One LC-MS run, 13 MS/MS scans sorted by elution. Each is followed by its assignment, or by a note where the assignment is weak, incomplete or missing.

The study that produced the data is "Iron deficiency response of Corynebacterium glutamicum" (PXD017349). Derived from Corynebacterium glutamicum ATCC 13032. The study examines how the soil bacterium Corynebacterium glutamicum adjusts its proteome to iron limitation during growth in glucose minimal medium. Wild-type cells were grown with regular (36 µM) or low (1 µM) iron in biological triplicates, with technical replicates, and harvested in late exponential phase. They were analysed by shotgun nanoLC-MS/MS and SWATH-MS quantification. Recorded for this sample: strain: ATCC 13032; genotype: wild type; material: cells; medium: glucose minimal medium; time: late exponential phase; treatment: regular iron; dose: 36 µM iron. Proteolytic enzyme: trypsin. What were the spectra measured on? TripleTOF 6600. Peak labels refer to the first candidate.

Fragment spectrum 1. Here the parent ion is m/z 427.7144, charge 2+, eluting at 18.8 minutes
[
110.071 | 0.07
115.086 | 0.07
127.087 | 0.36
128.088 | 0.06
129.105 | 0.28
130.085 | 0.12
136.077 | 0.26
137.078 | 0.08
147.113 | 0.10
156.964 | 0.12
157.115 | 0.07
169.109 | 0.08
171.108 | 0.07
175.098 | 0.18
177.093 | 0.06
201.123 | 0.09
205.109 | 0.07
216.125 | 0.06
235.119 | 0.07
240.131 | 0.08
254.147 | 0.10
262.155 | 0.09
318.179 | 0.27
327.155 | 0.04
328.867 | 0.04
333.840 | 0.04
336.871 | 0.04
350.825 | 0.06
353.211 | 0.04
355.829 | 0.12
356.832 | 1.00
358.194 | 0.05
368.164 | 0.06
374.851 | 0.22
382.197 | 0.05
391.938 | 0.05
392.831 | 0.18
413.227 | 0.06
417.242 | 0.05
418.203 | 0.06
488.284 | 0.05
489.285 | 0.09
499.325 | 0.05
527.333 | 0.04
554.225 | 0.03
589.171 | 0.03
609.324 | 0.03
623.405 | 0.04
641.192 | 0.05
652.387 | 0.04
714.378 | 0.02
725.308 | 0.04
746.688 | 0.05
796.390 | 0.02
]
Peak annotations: nothing assigned
Sequence: not identified

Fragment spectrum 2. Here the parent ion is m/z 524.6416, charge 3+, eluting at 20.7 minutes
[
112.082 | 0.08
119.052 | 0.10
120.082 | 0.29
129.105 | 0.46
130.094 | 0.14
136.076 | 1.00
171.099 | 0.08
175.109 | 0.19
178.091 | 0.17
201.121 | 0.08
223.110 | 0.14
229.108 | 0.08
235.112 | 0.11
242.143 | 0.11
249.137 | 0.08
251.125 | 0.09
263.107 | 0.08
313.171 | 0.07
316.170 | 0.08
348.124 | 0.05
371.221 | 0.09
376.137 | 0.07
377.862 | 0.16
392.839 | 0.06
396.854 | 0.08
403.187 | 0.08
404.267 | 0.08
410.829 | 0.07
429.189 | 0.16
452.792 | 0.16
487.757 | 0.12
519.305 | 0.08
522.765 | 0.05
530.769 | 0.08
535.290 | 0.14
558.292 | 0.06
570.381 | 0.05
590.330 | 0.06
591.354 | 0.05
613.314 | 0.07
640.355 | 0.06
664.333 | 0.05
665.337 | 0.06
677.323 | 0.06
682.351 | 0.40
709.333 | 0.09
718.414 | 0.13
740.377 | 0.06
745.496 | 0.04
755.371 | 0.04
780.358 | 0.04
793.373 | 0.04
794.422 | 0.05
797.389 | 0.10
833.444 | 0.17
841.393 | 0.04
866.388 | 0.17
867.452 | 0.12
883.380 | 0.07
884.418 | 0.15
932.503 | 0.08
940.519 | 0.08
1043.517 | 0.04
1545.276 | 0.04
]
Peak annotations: nothing assigned
Sequence: not identified

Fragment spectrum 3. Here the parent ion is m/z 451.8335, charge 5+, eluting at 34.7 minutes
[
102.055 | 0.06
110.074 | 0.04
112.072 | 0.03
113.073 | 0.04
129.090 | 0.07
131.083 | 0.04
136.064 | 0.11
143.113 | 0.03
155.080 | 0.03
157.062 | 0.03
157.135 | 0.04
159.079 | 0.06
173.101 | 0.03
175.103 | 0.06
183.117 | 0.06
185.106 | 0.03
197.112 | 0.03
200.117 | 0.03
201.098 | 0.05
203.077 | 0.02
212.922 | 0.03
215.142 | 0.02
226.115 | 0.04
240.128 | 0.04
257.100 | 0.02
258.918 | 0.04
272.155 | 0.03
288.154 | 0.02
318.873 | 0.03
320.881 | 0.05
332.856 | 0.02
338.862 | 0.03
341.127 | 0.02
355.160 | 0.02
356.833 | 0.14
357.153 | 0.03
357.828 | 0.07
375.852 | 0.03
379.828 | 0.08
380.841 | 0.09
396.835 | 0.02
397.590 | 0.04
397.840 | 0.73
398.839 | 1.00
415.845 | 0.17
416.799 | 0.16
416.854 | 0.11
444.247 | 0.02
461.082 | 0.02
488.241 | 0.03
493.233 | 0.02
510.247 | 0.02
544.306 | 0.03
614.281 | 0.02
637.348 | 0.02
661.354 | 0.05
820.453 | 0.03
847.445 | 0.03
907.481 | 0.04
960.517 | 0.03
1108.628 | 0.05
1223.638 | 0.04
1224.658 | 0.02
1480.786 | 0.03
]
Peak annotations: 1108.63 is y10, 1223.64 is y11 +D, 1480.79 is y13 +EK, 488.24 is b5, 820.45 is y7-NH3, 907.48 is y8-NH3, 157.06 is b2-H2O, 102.06 is imm. E, 110.07 is imm. H
Sequence: SSAELSAEEKDALSHRGQALR, possible

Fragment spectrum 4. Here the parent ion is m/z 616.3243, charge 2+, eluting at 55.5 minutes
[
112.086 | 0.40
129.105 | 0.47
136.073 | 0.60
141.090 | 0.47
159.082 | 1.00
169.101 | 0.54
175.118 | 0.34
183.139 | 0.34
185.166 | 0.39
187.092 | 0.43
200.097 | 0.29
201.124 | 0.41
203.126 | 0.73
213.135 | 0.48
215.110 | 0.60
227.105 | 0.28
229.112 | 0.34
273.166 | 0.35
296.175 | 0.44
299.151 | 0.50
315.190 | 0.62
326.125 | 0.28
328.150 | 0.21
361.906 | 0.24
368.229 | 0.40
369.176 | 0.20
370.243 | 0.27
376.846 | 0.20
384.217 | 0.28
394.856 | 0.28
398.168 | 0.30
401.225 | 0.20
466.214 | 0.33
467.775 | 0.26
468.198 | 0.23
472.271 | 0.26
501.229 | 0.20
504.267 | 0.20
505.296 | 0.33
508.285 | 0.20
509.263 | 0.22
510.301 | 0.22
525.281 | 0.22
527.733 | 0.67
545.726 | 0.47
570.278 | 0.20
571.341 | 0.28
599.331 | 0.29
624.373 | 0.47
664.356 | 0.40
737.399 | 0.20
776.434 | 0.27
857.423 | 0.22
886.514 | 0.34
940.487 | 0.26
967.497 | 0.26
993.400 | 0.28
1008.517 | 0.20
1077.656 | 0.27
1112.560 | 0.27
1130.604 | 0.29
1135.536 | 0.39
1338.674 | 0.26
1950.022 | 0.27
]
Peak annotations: nothing assigned
Sequence: no confident match

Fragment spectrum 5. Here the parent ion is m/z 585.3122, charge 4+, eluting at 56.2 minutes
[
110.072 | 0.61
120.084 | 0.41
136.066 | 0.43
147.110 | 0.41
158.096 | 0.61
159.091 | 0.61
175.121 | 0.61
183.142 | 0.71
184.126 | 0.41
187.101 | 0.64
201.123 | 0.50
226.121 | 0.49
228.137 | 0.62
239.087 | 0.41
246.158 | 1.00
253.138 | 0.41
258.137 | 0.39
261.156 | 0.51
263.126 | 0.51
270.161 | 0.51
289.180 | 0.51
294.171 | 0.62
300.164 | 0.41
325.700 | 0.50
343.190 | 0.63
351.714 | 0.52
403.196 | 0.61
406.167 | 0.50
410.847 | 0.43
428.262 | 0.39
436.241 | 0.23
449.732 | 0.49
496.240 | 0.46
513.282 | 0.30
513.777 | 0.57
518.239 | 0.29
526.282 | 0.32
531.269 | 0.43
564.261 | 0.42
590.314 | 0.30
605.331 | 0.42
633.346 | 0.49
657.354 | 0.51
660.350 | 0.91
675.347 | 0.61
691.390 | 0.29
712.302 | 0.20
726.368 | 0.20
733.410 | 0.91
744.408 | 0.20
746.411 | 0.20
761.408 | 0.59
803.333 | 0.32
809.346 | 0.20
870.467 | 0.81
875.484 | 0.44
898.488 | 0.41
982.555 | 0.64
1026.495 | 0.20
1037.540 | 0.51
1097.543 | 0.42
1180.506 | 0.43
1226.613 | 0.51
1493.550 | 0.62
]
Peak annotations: nothing assigned
Sequence: not identified

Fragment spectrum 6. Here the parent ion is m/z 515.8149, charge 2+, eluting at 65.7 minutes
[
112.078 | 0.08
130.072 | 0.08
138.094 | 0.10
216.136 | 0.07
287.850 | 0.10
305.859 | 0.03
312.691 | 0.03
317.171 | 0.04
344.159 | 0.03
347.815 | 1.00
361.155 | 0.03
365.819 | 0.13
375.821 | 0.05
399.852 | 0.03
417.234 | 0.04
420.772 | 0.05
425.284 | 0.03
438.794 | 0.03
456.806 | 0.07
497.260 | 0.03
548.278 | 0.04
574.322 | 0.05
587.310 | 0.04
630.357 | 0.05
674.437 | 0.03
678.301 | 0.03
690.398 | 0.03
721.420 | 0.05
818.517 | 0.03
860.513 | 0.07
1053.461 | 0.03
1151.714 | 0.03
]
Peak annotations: nothing assigned
Sequence: none found

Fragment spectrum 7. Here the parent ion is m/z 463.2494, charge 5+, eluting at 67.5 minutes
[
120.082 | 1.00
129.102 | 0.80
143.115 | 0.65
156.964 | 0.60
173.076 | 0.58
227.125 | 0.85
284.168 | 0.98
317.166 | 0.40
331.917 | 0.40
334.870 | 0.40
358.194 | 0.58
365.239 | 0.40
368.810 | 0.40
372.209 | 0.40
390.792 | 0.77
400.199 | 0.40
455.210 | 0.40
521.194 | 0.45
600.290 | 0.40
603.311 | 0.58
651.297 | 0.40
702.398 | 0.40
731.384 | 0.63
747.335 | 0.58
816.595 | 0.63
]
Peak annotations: nothing assigned
Sequence: no reliable match

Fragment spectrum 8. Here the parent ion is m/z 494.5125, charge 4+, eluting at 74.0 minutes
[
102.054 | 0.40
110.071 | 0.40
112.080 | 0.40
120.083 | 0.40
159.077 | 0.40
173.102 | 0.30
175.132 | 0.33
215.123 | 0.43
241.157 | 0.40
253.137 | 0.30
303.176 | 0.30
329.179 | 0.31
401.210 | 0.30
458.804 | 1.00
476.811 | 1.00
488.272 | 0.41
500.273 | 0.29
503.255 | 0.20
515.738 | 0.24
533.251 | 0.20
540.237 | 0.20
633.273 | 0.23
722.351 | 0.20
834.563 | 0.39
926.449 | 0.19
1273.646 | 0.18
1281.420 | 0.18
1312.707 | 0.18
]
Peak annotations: nothing assigned
Sequence: unknown

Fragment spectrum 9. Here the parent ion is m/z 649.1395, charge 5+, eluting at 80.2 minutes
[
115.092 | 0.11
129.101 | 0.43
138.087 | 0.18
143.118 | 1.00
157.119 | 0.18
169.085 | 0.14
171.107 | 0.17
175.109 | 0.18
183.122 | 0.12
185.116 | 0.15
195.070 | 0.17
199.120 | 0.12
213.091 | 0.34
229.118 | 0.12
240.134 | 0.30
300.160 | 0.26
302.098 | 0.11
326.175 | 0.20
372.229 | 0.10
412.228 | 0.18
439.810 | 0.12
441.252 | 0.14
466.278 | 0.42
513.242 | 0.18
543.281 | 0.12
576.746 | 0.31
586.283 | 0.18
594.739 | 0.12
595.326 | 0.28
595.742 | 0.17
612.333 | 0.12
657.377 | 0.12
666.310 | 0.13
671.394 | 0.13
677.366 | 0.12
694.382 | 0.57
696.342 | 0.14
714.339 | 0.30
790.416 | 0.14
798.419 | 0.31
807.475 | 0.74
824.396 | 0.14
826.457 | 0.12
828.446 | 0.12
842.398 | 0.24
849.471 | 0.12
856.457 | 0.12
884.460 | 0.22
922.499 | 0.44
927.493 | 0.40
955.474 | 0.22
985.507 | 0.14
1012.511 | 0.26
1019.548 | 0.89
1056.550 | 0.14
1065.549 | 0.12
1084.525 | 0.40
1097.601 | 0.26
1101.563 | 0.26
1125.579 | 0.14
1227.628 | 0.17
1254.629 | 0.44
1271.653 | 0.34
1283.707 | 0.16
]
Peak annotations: nothing assigned
Sequence: none found

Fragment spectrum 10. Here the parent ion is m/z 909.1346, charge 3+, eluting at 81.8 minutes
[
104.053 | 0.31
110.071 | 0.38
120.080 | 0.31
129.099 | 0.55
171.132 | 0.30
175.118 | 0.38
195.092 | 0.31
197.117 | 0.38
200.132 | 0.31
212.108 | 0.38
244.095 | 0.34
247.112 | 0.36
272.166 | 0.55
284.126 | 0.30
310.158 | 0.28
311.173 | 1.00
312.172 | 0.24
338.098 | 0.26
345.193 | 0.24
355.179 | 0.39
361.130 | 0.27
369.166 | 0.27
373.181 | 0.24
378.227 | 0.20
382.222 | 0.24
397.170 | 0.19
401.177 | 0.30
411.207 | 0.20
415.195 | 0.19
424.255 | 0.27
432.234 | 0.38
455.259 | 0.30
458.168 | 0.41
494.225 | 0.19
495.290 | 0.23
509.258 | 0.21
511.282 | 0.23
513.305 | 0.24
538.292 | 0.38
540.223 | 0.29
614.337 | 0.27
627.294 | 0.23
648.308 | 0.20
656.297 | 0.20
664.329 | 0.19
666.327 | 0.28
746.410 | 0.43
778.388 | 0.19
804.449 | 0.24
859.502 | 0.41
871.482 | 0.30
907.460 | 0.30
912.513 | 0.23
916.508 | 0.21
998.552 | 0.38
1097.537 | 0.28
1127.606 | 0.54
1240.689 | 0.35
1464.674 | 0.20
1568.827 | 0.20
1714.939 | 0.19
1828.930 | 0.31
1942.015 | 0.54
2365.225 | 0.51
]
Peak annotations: 175.12 is y1 +R, 746.41 is y7, 859.50 is y8 +L, 1714.94 is y15, 1828.93 is y16 +N, 1942.02 is y17 +L, 2365.23 is y21, 458.17 is b4, 513.31 is y5-H2O, 998.55 is y9-NH3, 1127.61 is y10-NH3, 1240.69 is y11-NH3, 1568.83 is y14-NH3, 540.22 is b5-NH3, 424.26 is int(PVNI), 455.26 is int(NILN), 104.05 is imm. M
Sequence: MDNPVNILNEQEALERLQSVSLGR, probable
Error: -1.7 ppm; Cleavages seen: 8 of 23; Residues whose order the peaks leave open: M1-N3, V5-I7, E10-R16, Q18-G23

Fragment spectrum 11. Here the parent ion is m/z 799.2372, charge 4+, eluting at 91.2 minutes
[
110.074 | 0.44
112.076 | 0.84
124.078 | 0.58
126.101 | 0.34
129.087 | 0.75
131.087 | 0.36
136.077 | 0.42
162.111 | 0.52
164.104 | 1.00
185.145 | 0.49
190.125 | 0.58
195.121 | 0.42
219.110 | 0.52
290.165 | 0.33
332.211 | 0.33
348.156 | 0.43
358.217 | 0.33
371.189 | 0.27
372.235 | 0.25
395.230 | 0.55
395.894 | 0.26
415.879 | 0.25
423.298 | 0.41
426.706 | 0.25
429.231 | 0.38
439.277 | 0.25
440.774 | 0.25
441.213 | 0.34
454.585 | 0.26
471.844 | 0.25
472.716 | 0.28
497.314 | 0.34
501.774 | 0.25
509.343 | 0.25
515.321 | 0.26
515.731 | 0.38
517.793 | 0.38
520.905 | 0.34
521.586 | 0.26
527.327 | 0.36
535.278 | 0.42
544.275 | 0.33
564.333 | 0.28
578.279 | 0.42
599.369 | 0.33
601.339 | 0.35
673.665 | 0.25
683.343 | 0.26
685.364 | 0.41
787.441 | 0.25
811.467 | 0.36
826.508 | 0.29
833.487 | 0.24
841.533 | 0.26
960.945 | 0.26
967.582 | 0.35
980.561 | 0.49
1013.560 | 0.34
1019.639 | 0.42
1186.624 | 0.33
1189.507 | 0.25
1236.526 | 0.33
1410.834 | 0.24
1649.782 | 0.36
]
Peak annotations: nothing assigned
Sequence: unidentified

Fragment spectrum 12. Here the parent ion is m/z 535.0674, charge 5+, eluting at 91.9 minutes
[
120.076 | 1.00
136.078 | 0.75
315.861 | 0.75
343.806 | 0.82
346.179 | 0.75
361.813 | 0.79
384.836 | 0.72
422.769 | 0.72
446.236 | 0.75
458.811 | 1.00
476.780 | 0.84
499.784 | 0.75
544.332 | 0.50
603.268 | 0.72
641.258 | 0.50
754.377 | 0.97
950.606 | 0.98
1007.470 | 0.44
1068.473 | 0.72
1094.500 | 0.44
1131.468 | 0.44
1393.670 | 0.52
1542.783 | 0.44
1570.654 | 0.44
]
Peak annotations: nothing assigned
Sequence: not identified

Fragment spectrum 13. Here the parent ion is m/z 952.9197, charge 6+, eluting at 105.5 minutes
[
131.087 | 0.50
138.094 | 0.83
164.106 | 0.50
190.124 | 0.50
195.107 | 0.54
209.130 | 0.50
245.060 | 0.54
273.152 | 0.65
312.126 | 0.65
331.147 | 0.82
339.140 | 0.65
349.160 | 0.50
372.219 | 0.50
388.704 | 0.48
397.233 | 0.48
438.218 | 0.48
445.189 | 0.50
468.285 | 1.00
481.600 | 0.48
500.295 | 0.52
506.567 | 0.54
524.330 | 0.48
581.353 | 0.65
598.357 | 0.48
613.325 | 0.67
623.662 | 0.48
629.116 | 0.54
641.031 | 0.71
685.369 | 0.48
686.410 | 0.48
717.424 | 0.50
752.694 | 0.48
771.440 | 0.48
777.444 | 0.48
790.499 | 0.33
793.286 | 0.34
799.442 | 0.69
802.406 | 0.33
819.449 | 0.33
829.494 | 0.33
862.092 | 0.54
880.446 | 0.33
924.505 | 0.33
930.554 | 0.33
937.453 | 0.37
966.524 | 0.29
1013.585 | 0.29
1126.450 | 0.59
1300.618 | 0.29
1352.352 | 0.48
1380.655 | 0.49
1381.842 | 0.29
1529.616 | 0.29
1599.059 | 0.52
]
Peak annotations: nothing assigned
Sequence: unknown